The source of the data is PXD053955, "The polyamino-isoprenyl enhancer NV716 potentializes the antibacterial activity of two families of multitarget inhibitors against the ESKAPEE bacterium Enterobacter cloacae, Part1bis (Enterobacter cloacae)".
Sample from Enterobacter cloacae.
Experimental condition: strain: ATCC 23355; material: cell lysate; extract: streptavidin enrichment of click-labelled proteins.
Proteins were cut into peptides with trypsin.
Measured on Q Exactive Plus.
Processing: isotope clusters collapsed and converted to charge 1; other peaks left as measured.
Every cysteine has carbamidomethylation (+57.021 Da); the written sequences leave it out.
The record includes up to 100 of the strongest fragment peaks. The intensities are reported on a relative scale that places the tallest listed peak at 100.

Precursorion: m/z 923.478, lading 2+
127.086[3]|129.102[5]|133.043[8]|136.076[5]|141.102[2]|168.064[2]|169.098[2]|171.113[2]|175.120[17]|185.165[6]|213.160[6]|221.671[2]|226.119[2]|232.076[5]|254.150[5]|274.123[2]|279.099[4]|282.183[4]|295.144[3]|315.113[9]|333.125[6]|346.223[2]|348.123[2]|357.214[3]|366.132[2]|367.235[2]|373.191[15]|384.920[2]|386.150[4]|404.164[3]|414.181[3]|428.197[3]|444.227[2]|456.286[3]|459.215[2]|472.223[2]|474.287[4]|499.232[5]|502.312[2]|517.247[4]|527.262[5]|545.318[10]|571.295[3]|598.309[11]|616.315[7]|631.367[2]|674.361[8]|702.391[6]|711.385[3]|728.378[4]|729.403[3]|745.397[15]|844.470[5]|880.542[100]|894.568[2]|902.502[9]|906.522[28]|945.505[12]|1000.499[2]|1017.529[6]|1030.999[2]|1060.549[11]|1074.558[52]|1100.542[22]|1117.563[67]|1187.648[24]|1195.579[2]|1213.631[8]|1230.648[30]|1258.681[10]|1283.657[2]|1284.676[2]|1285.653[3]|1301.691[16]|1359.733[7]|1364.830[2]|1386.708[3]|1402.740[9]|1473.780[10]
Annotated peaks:
ion	m/z
immonium C(cam)	133.043
int. LG	171.113
y1	175.120
a2	185.165
b2	213.160
int. CA	232.076
int. LC	274.123
int. CAT-H2O	315.113
int. CAT	333.125
y2	346.223
int. ATAL	357.214
b3	373.191
int. CATA	404.164
b4	444.227
y3	474.287
b5-H2O	527.262
y4	545.318
b6-H2O	598.309
b6	616.315
y5	674.361
b7-H2O	711.385
y6-NH3	728.378
b7	729.403
y6	745.397
y7	844.470
y8	945.505
y9	1060.549
y10-NH3	1100.542
y10	1117.563
y11-NH3	1213.631
y11	1230.648
b13-H2O	1283.657
y12-NH3	1284.676
y13	1402.740
y14	1473.780
Assignment: VLCATALGDTVAEAQK[Carbamyl]R, probable
Intensity explained: 49%
Bond coverage: 14 of 16
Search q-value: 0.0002
Observed mass: 1844.941 Da